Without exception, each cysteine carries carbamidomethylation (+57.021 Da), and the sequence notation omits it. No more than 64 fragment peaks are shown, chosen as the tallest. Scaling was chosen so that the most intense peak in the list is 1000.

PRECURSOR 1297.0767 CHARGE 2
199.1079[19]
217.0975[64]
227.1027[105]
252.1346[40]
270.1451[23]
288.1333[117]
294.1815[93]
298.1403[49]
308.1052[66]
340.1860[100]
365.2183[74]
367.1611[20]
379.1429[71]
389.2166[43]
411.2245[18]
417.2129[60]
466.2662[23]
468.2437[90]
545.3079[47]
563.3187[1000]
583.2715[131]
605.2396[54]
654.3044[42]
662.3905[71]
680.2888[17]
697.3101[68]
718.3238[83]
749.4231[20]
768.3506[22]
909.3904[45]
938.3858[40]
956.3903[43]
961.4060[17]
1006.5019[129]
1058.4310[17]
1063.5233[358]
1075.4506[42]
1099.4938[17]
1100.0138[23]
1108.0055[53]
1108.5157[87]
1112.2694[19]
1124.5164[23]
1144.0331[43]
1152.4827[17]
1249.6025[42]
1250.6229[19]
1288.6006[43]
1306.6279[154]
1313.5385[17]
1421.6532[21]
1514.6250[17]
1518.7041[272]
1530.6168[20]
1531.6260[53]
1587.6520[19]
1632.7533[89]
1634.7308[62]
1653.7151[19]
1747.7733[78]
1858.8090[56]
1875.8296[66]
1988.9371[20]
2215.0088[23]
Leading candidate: FCAPEIQDNPDGWGPCSVPTAFK, 0.99
Calculated monoisotopic mass: 2592.1413 Da | Backbone bonds with an ion: 18 of 22 | Measured neutral mass: 2592.139 Da
Assignments:
* 199.1079 = PT internal
* 227.1027 = PE internal
* 252.1346 = PTA-18 internal
* 270.1451 = PTA internal
* 294.1815 = y2
* 298.1403 = APE internal
* 308.1052 = b2
* 340.1860 = PEI internal
* 365.2183 = y3
* 379.1429 = b3
* 411.2245 = APEI internal
* 417.2129 = PTAF internal
* 466.2662 = y4
* 468.2437 = PEIQ internal
* 545.3079 = y5-18
* 563.3187 = y5
* 583.2715 = PEIQD internal
* 605.2396 = b5
* 662.3905 = y6
* 697.3101 = PEIQDN internal
* 718.3238 = b6
* 749.4231 = y7
* 961.4060 = b8
* 1006.5019 = y9
* 1058.4310 = b9-17
* 1063.5233 = y10
* 1075.4506 = b9
* 1099.4938 = y20-17^2
* 1108.0055 = y20^2
* 1108.5157 = y20^2 M+1
* 1249.6025 = y11
* 1306.6279 = y12
* 1421.6532 = y13
* 1518.7041 = y14
* 1587.6520 = b14
* 1632.7533 = y15
* 1747.7733 = y16
* 1858.8090 = y17-17
* 1875.8296 = y17
* 2215.0088 = y20

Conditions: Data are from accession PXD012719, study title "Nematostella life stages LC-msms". The material is from Nematostella vectensis. The digestion used trypsin. Instrument and fragmentation method: Q Exactive, HCD.